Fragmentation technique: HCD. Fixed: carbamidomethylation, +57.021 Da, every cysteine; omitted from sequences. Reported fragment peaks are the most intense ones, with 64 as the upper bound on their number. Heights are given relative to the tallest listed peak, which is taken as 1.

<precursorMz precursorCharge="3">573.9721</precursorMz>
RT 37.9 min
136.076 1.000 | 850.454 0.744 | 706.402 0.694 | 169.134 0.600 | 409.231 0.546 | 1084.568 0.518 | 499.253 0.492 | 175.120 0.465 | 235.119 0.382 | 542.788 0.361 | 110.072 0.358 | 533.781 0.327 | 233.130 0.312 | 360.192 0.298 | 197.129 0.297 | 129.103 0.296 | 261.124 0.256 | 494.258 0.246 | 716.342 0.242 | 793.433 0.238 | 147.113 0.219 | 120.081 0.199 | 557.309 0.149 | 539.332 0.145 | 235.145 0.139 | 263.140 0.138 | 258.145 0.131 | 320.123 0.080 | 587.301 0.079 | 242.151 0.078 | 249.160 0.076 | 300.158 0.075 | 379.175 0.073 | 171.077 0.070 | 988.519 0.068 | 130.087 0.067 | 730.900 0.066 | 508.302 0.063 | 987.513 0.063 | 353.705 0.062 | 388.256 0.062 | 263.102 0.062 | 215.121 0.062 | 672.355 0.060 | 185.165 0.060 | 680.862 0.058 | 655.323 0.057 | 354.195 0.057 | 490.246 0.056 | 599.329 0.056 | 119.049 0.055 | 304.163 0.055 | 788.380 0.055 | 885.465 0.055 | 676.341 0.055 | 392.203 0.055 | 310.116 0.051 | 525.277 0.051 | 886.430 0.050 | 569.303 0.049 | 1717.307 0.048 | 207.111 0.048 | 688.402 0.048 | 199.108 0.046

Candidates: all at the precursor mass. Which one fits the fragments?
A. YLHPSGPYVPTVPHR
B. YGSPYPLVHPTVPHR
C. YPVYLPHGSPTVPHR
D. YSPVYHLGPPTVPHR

C = YPVYLPHGSPTVPHR. Compare the matched b and y ions: 6 for A, 5 for B, 15 for C and 5 for D.

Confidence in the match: 0.99
Assigned peaks:
- imm(H), 110.072
- imm(Y), 136.076
- int PV-28, 169.134
- y1, 175.120
- int PV, 197.129
- int PT, 199.108
- a2, 233.130
- int PH, 235.119
- int VY-28, 235.145
- b2, 261.124
- int VY, 263.140
- y6^2+, 353.705
- b3, 360.192
- int PHGS, 379.175
- y3-17, 392.203
- y3, 409.231
- y9^2+, 494.258
- y4, 508.302
- y10-18^2+, 533.781
- y10^2+, 542.788
- y11^2+, 599.329
- y12-17^2+, 672.355
- y12^2+, 680.862
- y6, 706.402
- y7, 793.433
- y8, 850.454
- y9, 987.513
- y9 M+1, 988.519
- y10, 1084.568